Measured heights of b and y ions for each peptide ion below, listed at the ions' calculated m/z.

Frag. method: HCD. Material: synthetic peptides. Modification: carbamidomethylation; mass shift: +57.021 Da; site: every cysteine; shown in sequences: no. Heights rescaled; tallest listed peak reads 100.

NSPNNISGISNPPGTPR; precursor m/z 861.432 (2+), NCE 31
175.119 1 <y1>
202.082 3 <b2>
272.172 13 <y2>
299.135 2 <b3>
373.219 2 <y3>
413.178 4 <b4>
430.241 3 <y4>
498.267 2 <y10++>
527.221 4 <b5>
527.294 12 <y5>
624.346 80 <y6>
640.305 12 <b6>
727.337 2 <b7>
738.389 13 <y7>
760.894 26 <y15++>
784.358 1 <b8>
804.410 2 <y16++>
825.421 39 <y8>
897.442 7 <b9>
938.505 7 <y9>
984.474 1 <b10>
995.527 30 <y10>
1082.559 100 <y11>
1098.517 2 <b11>
1195.643 15 <y12>
1309.686 9 <y13>
1423.729 4 <y14>
1520.782 4 <y15>

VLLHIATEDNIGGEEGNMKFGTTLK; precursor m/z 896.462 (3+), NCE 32
147.113 74 <y1>
213.160 39 <b2>
260.197 15 <y2>
361.245 15 <y3>
463.303 89 <b4>
519.314 25 <y5>
520.284 13 <y9++>
548.795 11 <y10++>
553.796 21 <b10++>
576.387 56 <b5>
613.316 15 <y11++>
647.424 32 <b6>
666.382 49 <y6>
667.359 13 <b13++>
677.837 16 <y12++>
706.348 23 <y13++>
731.880 13 <b14++>
734.859 49 <y14++>
794.477 30 <y7>
796.402 16 <b15++>
848.422 37 <y16++>
877.514 17 <b8>
925.518 13 <y8>
992.541 41 <b9>
1011.502 17 <b19++>
1020.981 25 <y19++>
1056.499 55 <y20++>
1096.582 46 <y10>
1106.584 100 <b10>
1113.041 34 <y21++>
1113.547 27 <b21++>
1164.070 12 <b22++>
1181.571 25 <y22++>
1219.668 24 <b11>
1225.625 39 <y11>
1238.113 14 <y23++>
1411.689 28 <y13>
1462.754 15 <b14>
1468.710 75 <y14>

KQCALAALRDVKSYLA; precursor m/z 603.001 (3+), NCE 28
203.139 53 <y2>
257.161 11 <b2>
336.679 5 <b6++>
417.191 6 <b3>
453.234 4 <y4>
488.229 6 <b4>
506.790 7 <b9++>
568.327 14 <y10++>
601.313 8 <b5>
613.837 59 <b11++>
660.388 12 <y12++>
672.350 8 <b6>
677.885 91 <b12++>
680.398 9 <y6>
695.906 24 <y13++>
721.401 36 <b13++>
743.387 7 <b7>
775.922 100 <y14++>
795.425 36 <y7>
802.932 50 <b14++>
839.951 99 <y15++>

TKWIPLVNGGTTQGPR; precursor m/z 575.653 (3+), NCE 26
230.150 19 <b2>
272.172 11 <y2>
313.687 4 <b5++>
329.193 17 <y3>
370.229 4 <b6++>
416.229 11 <b3>
419.763 2 <b7++>
457.252 22 <y4>
529.313 51 <b4>
558.299 34 <y5>
598.823 71 <y12++>
626.366 9 <b5>
659.347 14 <y6>
716.369 26 <y7>
739.450 41 <b6>
773.390 43 <y8>
838.519 16 <b7>
887.433 100 <y9>
986.501 13 <y10>

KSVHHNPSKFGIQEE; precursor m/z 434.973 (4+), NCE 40
148.060 100 <y1>
216.134 12 <b2>
277.103 1 <y2>
295.164 13 <b5++>
315.203 4 <b3>
352.185 30 <b6++>
388.209 2 <b10+++>
400.712 7 <b7++>
444.228 25 <b8++>
444.911 2 <b12+++>
452.262 40 <b4>
508.275 5 <b9++>
517.761 2 <y9++>
575.267 27 <y5>
581.809 5 <b10++>
589.320 31 <b5>
610.320 9 <b11++>
666.862 4 <b12++>
703.363 18 <b6>
887.448 9 <b8>

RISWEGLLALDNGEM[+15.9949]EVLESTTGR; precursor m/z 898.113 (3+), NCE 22
175.119 9 <y1>
232.140 21 <y2>
333.188 25 <y3>
421.730 9 <b7++>
434.236 27 <y4>
478.272 30 <b8++>
513.790 38 <b9++>
521.268 69 <y5>
543.304 9 <b4>
569.774 19 <y10++>
570.332 10 <b10++>
627.846 8 <b11++>
634.295 7 <y11++>
650.310 77 <y6>
662.806 8 <y12++>
672.346 15 <b5>
684.867 7 <b12++>
713.378 15 <b13++>
719.828 17 <y13++>
729.368 10 <b6>
763.394 100 <y7>
833.883 13 <y15++>
842.452 47 <b7>
851.417 23 <b15++>
862.463 38 <y8>
869.402 18 <y16++>
915.938 29 <b16++>
925.944 9 <y17++>
955.536 42 <b8>
965.472 34 <b17++>
991.505 25 <y9>
1022.014 21 <b18++>
1026.573 53 <b9>
1086.536 18 <b19++>
1138.541 26 <y10>
1139.657 19 <b10>
1254.684 15 <b11>
1324.605 11 <y12>
1368.727 8 <b12>
1553.675 12 <y14>

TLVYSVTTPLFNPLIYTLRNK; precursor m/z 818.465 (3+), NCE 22
215.139 48 <b2>
314.207 40 <b3>
477.271 11 <b4>
564.303 8 <b5>
663.371 10 <b6>
764.419 5 <b7>
794.964 72 <y13++>
845.488 34 <y14++>
896.012 100 <y15++>
945.546 33 <y16++>
989.062 59 <y17++>
1070.594 74 <y18++>
1120.128 24 <y19++>

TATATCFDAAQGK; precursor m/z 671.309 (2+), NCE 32
147.113 9 <y1>
173.092 100 <b2>
204.134 34 <y2>
274.140 41 <b3>
332.193 29 <y3>
345.177 8 <b4>
403.230 31 <y4>
446.225 6 <b5>
448.700 9 <y8++>
474.267 34 <y5>
499.224 23 <y9++>
534.743 2 <y10++>
585.266 7 <y11++>
589.294 34 <y6>
736.362 58 <y7>
896.393 67 <y8>
997.441 86 <y9>
1068.478 36 <y10>
1169.526 32 <y11>

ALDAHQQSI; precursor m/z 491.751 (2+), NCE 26
110.071 1 <imm. H>
132.102 23 <y1>
185.128 47 <b2>
219.134 41 <y2>
300.155 10 <b3>
347.193 1 <y3>
371.193 2 <b4>
382.688 8 <b7++>
399.691 1 <y7++>
426.204 17 <b8++>
456.233 6 <y8++>
475.251 3 <y4>
508.251 5 <b5>
612.310 9 <y5>
636.310 12 <b6>
683.347 13 <y6>
764.369 42 <b7>
798.374 100 <y7>
851.401 32 <b8>
911.458 6 <y8>

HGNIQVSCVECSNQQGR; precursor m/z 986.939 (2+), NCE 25
175.119 6 <y1>
195.088 40 <b2>
232.140 10 <y2>
309.131 29 <b3>
360.199 15 <y3>
422.215 62 <b4>
488.258 10 <y4>
550.273 50 <b5>
649.342 68 <b6>
689.333 14 <y6>
736.374 16 <b7>
849.363 25 <y7>
896.404 7 <b8>
918.410 20 <y16++>
995.473 15 <b9>
1077.474 16 <y9>
1124.515 13 <b10>
1237.505 27 <y10>
1284.546 9 <b11>
1324.537 100 <y11>
1371.578 7 <b12>
1423.605 42 <y12>
1551.664 32 <y13>
1664.748 14 <y14>
1778.791 12 <y15>
1835.812 9 <y16>

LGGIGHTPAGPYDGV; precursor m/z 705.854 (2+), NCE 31
118.086 27 <y1>
171.113 18 <b2>
175.108 29 <y2>
228.134 21 <b3>
290.135 52 <y3>
367.203 7 <b8++>
453.198 9 <y4>
479.759 15 <b11++>
535.299 30 <b6>
550.251 33 <y5>
561.291 6 <b12++>
607.272 19 <y6>
636.346 100 <b7>
775.362 27 <y8>
804.436 52 <b9>
861.458 90 <b10>
876.410 6 <y9>
958.510 8 <b11>
1070.490 12 <y11>
1121.574 44 <b12>
1236.601 9 <b13>

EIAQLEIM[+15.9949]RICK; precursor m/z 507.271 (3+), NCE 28
147.113 3 <y1>
243.134 9 <b2>
288.668 1 <y4++>
307.143 6 <y2>
362.186 3 <y5++>
418.728 13 <y6++>
420.228 1 <y3>
483.249 33 <y7++>
539.791 100 <y8++>
555.314 1 <b5>
576.329 2 <y4>
603.820 34 <y9++>
607.334 17 <b10++>
639.339 94 <y10++>
695.881 2 <y11++>
723.364 3 <y5>
836.448 4 <y6>
965.491 3 <y7>
1078.575 3 <y8>

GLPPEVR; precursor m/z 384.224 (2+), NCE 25
171.113 5 <b2>
175.119 2 <y1>
250.645 5 <y4++>
268.166 1 <b3>
274.187 3 <y2>
299.171 100 <y5++>
403.230 1 <y3>
500.283 22 <y4>
597.336 31 <y5>

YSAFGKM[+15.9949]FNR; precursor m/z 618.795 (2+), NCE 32
175.119 19 <y1>
251.103 46 <b2>
289.162 9 <y2>
322.140 32 <b3>
356.184 8 <y5++>
384.695 28 <y6++>
436.230 25 <y3>
458.229 73 <y7++>
469.208 4 <b4>
493.747 64 <y8++>
526.230 2 <b5>
537.263 79 <y9++>
583.266 38 <y4>
654.325 3 <b6>
711.361 19 <y5>
768.382 100 <y6>
801.360 1 <b7>
915.451 46 <y7>
948.428 1 <b8>
986.488 29 <y8>
1062.471 1 <b9>
1073.520 14 <y9>